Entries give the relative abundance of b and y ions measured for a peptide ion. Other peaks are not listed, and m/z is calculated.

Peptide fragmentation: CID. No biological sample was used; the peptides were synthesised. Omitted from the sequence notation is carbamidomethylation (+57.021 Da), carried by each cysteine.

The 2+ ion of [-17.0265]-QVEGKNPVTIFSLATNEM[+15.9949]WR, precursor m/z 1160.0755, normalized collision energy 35
361.198 2 y2
397.172 1 b4
508.234 7 y3
525.267 12 b5
637.276 6 y4
639.310 40 b6
642.335 2 b12 2+
692.340 2 y11 2+
734.396 2 b14 2+
736.362 3 b7
742.864 2 y12 2+
751.319 9 y5
784.920 1 b15 2+
792.398 2 y13 2+
835.431 23 b8
840.924 3 y14 2+
852.367 27 y6
897.946 2 y15 2+
906.462 9 b17 2+
923.404 49 y7
936.479 14 b9
961.993 6 y16 2+
979.980 1 b18 2+
990.504 28 y17 2+
1036.488 20 y8
1049.563 34 b10
1055.025 6 y18 2+
1073.020 2 b19 2+
1104.560 2 y19 2+
1123.520 62 y9
1196.631 9 b11
1270.589 100 y10
1283.663 6 b12
1383.673 33 y11
1396.747 7 b13
1467.784 7 b14
1484.720 47 y12
1568.832 2 b15
1583.789 4 y13
1680.841 74 y14
1682.875 28 b16
1794.884 22 y15
1811.917 3 b17

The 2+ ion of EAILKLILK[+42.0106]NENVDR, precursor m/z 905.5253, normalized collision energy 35
290.146 6 y2
314.171 8 b3
389.214 3 y3
427.255 10 b4
503.257 20 y4
555.350 5 b5
628.354 2 y10 2+
632.300 20 y5
654.400 1 b11 2+
668.434 39 b6
692.401 21 y11 2+
746.343 63 y6
748.943 27 y12 2+
760.956 3 b13 2+
781.518 35 b7
805.485 10 y13 2+
818.469 3 b14 2+
841.004 16 y14 2+
894.602 26 b8
916.448 70 y7
1029.532 100 y8
1064.708 32 b9
1142.616 91 y9
1178.751 8 b10
1255.700 96 y10
1307.793 11 b11
1383.795 20 y11
1421.836 6 b12
1496.880 5 y12
1520.905 12 b13
1635.932 21 b14

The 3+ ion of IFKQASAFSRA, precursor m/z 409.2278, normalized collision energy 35
240.632 27 y4 2+
246.156 1 y2
261.160 23 b2
276.150 13 y5 2+
294.679 7 b5 2+
319.666 4 y6 2+
333.188 39 y3
338.195 18 b6 2+
355.185 2 y7 2+
373.713 23 b7 2+
389.255 2 b3
447.248 4 b8 2+
480.257 64 y4
483.262 100 y9 2+
517.313 2 b4
551.294 31 y5
556.796 76 y10 2+
588.350 5 b5
638.326 5 y6
675.382 6 b6
709.363 1 y7
746.420 10 b7
837.421 2 y8

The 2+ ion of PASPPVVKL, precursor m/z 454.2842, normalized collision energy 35
132.102 1 y1
169.097 40 b2
256.129 36 b3
260.197 26 y2
278.197 1 y5 2+
326.723 5 y6 2+
353.182 3 b4
359.265 10 y3
370.239 6 y7 2+
388.737 10 b8 2+
458.334 2 y4
549.303 22 b6
555.386 15 y5
648.372 72 b7
652.439 67 y6
739.471 100 y7
776.466 6 b8
810.508 19 y8

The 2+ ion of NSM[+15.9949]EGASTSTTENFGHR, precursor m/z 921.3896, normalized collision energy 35
312.178 6 y2
349.118 6 b3
369.199 19 y3
478.160 6 b4
516.268 19 y4
535.182 4 b5
575.268 1 y10 2+
606.219 9 b6
618.784 2 y11 2+
630.311 43 y5
654.302 3 y12 2+
682.813 8 y13 2+
693.251 3 b7
747.334 12 y14 2+
759.353 29 y6
794.299 5 b8
820.852 32 y15 2+
860.401 43 y7
864.368 25 y16 2+
881.331 27 b9
961.449 36 y8
982.378 2 b10
1048.481 69 y9
1083.426 2 b11
1149.528 54 y10
1212.469 3 b12
1236.560 100 y11
1307.597 18 y12
1326.511 4 b13
1364.619 39 y13
1473.580 6 b14
1493.661 19 y14
1530.601 2 b15
1640.697 2 y15
1667.660 13 b16

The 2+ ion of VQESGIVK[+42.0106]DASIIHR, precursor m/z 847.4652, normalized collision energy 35
312.178 16 y2
357.177 8 b3
425.262 42 y3
444.209 2 b4
491.277 1 y8 2+
501.230 5 b5
538.346 16 y4
540.812 5 y9 2+
578.796 5 b11 2+
597.354 10 y10 2+
614.314 15 b6
625.378 31 y5
635.338 2 b12 2+
669.380 23 y12 2+
691.880 2 b13 2+
696.415 70 y6
713.383 13 b7
733.902 40 y13 2+
760.409 1 b14 2+
797.931 7 y14 2+
811.442 66 y7
883.488 12 b8
981.548 89 y8
998.515 23 b9
1069.552 9 b10
1080.616 100 y9
1156.584 5 b11
1193.700 11 y10
1250.722 22 y11
1269.668 11 b12
1337.754 19 y12
1382.753 9 b13
1466.796 20 y13
1519.812 20 b14

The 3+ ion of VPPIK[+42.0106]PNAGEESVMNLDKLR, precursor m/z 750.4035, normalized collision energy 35
416.298 2 y3
577.371 5 b5
836.920 12 y15 2+
859.943 2 b16 2+
889.492 2 y7
921.973 8 y16 2+
978.515 3 y17 2+
1027.041 100 y18 2+
1075.593 2 y9

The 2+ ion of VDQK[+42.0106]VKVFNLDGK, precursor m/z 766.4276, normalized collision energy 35
319.161 10 y3
343.161 4 b3
432.245 6 y4
513.267 24 b4
546.288 14 y5
595.351 14 y10 2+
607.351 2 b10 2+
612.335 18 b5
659.380 100 y11 2+
664.864 2 b11 2+
693.357 36 y6
716.893 26 y12 2+
740.430 5 b6
792.425 33 y7
839.499 24 b7
920.520 60 y8
986.567 15 b8
1019.588 38 y9
1100.610 6 b9
1189.694 12 y10
1213.694 9 b10
1328.721 52 b11
1385.742 4 b12